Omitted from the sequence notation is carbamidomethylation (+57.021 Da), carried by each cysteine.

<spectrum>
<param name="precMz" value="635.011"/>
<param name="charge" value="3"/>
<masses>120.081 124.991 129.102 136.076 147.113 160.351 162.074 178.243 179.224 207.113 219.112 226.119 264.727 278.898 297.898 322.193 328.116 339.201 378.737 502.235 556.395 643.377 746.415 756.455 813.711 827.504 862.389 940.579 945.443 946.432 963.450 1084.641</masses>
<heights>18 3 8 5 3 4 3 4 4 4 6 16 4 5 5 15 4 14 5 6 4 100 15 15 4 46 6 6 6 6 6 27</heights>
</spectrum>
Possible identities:
#1 QYNLVDETIALPQISAK - 90%
Mods: none
Molecular formula: C85H139N21O28
Calculated mass: 1902.0098 Da
Bond coverage: 6 of 16
Ions assigned:
129.10  y1-H2O
136.08  imm Y
147.11  y1
226.12  internal PQ
322.19  y6 2+
339.20  internal LPQ
378.74  y7 2+
502.24  b4-NH3
643.38  y6
756.46  y7
827.50  y8
862.39  b7
940.58  y9
945.44  b8-H2O
946.43  b8-NH3
963.45  b8

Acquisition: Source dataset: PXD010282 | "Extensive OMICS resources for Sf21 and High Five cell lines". Species in the dataset: Spodoptera frugiperda and Trichoplusia ni. Sample conditions: strain: High Five; material: cells; extract: tryptic peptides, high pH reversed-phase prefractionated; method: MaxQuant Andromeda peak list, HCD FTMS. Proteins were subjected to digestion with trypsin. Fragments with a clear isotope pattern were recalculated as singly charged ions.